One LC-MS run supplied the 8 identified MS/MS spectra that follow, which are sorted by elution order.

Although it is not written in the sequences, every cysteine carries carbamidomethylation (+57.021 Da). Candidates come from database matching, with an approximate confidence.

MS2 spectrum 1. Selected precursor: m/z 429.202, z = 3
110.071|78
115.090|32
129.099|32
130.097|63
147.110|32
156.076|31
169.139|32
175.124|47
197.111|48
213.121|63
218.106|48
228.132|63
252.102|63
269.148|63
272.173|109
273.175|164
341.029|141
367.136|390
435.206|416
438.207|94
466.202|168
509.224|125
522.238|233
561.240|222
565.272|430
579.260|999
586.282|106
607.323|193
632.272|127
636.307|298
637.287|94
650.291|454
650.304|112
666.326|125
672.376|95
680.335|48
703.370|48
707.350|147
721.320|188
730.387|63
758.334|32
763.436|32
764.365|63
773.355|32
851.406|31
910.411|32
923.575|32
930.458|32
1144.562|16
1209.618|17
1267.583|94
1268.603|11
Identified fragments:
y5 579.260
y6 650.291
b5 565.272
y3 435.206
b3 367.136
b6 636.307
y4 522.238
y5-H2O 561.240
y7 721.320
b4 466.202
b7 707.350
y6-H2O 632.272
a4 438.207
immonium H 110.071
b8 764.365
y3++ 218.106
y1 175.124
b9 851.406
Match: DNHVVAAGSMER, 0.99
Monoisotopic mass: 1284.5881 Da; Share of listed intensity explained: 66%; Order not shown by the fragments: D1-H3, M10-E11

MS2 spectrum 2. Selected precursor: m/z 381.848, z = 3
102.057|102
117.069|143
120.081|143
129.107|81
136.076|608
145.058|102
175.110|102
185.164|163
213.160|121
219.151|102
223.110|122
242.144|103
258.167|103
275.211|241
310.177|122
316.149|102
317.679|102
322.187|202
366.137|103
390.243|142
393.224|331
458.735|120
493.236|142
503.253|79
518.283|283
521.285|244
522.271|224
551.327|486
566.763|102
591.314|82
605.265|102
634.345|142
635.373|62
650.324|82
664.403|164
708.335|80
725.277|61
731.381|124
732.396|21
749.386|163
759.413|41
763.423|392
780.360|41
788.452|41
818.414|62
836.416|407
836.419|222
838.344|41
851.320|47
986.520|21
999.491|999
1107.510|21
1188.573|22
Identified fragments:
y8 999.491
immonium Y 136.076
y4 521.285
y2 275.211
y7 836.419
y6 749.386
a2 117.069
y3 390.243
y5 634.345
y6-H2O 731.381
b2 145.058
internal SDL 316.149
y5++ 317.679
b6-H2O 605.265
y4-H2O 503.253
y7-H2O 818.414
b8-H2O 851.320
y6-H2O isotope 732.396
Match: GSYSDLMDKK, 0.99
Monoisotopic mass: 1142.5278 Da; Share of listed intensity explained: 43%; Order not shown by the fragments: G1-S2

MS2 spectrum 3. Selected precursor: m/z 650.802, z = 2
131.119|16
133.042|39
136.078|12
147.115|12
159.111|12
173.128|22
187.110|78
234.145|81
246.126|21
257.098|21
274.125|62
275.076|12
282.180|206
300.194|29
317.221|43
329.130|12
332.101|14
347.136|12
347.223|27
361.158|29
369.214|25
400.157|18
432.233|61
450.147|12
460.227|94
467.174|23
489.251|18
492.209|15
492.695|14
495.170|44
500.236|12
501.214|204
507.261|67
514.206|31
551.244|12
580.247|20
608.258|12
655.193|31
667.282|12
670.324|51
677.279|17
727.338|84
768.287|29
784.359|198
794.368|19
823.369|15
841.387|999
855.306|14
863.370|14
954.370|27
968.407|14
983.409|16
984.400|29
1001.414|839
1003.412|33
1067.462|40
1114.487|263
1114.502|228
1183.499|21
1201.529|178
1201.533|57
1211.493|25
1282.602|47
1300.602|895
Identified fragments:
y8 841.387
p 1300.602
y9 1001.414
y10 1114.502
b3-H2O 282.180
y9++ 501.214
y7 784.359
b4 460.227
y6 727.338
y2 234.145
b2 187.110
y4 507.261
internal LC 274.125
a4 432.233
y11 1201.533
y5 670.324
b10 1067.462
immonium C(cam) 133.042
y9-NH3 984.400
b3 300.194
internal SLC 361.158
b9 954.370
y3 347.223
internal LC-CO 246.126
y11-H2O 1183.499
b8 794.368
y4-H2O 489.251
y9-H2O 983.409
y9-H2O++ 492.209
y8-H2O 823.369
internal CGGG 332.101
y9-NH3++ 492.695
y1 147.115
immonium Y 136.078
a2 159.111
Match: VSLCGGGYCISK, 0.99
Monoisotopic mass: 1299.5951 Da; Share of listed intensity explained: 82%; Order not shown by the fragments: none

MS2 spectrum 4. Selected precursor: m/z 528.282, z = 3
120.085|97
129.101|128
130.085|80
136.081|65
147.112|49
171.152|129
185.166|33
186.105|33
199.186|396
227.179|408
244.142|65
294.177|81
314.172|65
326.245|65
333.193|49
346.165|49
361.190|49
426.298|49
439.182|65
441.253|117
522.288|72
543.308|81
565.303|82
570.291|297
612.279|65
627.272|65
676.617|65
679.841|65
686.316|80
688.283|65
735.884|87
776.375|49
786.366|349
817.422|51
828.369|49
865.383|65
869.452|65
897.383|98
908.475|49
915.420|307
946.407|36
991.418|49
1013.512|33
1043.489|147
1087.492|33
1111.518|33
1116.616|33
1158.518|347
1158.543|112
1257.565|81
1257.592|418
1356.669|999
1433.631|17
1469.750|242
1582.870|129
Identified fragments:
y11 1356.669
y10 1257.592
b2 227.179
a2 199.186
y6 786.366
y7 915.420
y4 570.291
y12 1469.750
y8 1043.489
y1-H2O 129.101
y3 441.253
y9 1158.543
y7-H2O 897.383
y2 294.177
y1-NH3 130.085
p-H2O+++ 522.288
b3 326.245
internal VVD 314.172
y1 147.112
b9 1013.512
Match: LLVVDKETDEFFK, 0.99
Monoisotopic mass: 1581.8290 Da; Share of listed intensity explained: 65%; Order not shown by the fragments: T8-D9

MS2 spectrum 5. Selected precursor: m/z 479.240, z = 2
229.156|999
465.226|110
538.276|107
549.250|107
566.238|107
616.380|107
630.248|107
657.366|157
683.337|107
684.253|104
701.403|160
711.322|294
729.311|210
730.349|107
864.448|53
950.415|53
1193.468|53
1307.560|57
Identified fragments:
y2 229.156
b6-H2O 711.322
b6 729.311
b5 630.248
Match: YTMSFVPI, 0.90
Monoisotopic mass: 956.4677 Da; Share of listed intensity explained: 54%; Order not shown by the fragments: Y1-F5, P7-I8

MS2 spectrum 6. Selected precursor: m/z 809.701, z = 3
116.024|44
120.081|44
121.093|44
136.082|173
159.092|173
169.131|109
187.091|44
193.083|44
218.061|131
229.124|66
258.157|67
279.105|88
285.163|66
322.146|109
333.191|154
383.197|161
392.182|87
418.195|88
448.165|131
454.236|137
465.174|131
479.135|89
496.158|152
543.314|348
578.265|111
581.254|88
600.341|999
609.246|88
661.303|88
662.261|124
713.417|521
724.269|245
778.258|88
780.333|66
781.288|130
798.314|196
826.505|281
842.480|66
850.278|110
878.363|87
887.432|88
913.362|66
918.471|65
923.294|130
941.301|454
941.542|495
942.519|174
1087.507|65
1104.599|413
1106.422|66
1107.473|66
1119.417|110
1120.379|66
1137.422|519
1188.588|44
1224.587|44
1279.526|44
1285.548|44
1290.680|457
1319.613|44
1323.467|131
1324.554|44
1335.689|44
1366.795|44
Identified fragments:
y6 600.341
y7 713.417
b10 1137.422
y9 941.542
y11 1290.680
b8 941.301
y10 1104.599
y5 543.314
y8 826.505
b6 724.269
immonium W 159.092
internal GPLD 383.197
y3 333.191
b4 496.158
internal WYD 465.174
b2 218.061
b7 781.288
b8-H2O 923.294
internal WYDI 578.265
b10-H2O 1119.417
b5 609.246
internal PVWYD 661.303
internal YDL 392.182
internal DL 229.124
Match: CGYDLDGCPVWYDIIGPLDAK, 0.99
Monoisotopic mass: 2426.0923 Da; Share of listed intensity explained: 67%; Order not shown by the fragments: C1-G2, Y3-D4, P9-V10, P17-L18, D19-K21

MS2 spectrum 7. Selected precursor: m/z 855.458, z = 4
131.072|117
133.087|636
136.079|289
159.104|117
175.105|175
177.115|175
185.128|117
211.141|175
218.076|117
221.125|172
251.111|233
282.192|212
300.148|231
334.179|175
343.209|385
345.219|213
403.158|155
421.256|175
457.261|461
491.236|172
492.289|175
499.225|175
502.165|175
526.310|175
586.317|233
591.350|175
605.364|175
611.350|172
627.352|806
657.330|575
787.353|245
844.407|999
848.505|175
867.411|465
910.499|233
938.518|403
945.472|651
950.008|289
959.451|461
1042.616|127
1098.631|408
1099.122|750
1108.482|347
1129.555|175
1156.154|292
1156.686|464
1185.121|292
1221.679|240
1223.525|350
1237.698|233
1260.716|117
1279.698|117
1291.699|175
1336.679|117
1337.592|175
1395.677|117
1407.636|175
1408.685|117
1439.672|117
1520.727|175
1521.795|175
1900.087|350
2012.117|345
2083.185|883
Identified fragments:
y8 844.407
b22 2083.185
y6 627.352
b23++ isotope 1099.122
y9 945.472
b7 657.330
y4 457.261
b23++ 1098.631
b10 938.518
y3 343.209
y11 1223.525
y10 1108.482
b21 2012.117
b24++ 1156.154
b20++ 950.008
b13 1221.679
b6 586.317
a10 910.499
b25++ 1237.698
internal PL 211.141
y13 1407.636
y14 1520.727
internal LGHL 421.256
b11++ 526.310
b14-NH3 1291.699
b13++ 611.350
internal LA 185.128
b26-NH3++ 1279.698
y12 1336.679
Match: RDLGGSAPLAIGLSVALGHLLAIDYTGCGINPAR, 0.90
Monoisotopic mass: 3417.8191 Da; Share of listed intensity explained: 58%; Order not shown by the fragments: R1-S6, P8-A10, G12-L13, S14-L20, G27-C28, G29-I30, P32-R34

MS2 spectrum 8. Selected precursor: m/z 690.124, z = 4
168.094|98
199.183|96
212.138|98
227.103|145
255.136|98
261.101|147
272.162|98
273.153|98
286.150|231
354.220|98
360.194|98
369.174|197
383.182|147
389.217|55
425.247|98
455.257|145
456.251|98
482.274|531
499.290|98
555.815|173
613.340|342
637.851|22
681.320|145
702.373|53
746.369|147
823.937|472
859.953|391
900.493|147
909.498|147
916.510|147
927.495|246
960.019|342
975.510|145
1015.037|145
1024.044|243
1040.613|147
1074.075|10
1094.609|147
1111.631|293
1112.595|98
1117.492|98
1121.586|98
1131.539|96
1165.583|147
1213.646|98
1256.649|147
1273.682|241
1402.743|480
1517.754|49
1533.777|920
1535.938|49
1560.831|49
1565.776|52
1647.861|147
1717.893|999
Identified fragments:
y14 1717.893
y12 1533.777
b5-H2O 482.274
y11 1402.743
y13++ 823.937
b6 613.340
b11 1111.631
b9 927.495
y10 1273.682
b3 286.150
y9++ 555.815
b9-H2O 909.498
b10 1040.613
b11-NH3 1094.609
y10-NH3 1256.649
b15 1647.861
y17-NH3++ 1015.037
y2-NH3 255.136
y2 272.162
y10+++ 425.247
y8++ 499.290
Match: IDGITIVQSLAIMEYLEETRPIPR, 0.90
Monoisotopic mass: 2756.4783 Da; Share of listed intensity explained: 60%; Order not shown by the fragments: I1-G3, I4-I6, V7-S9, E17-I22, P23-R24

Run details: Peptides were generated by digestion with trypsin.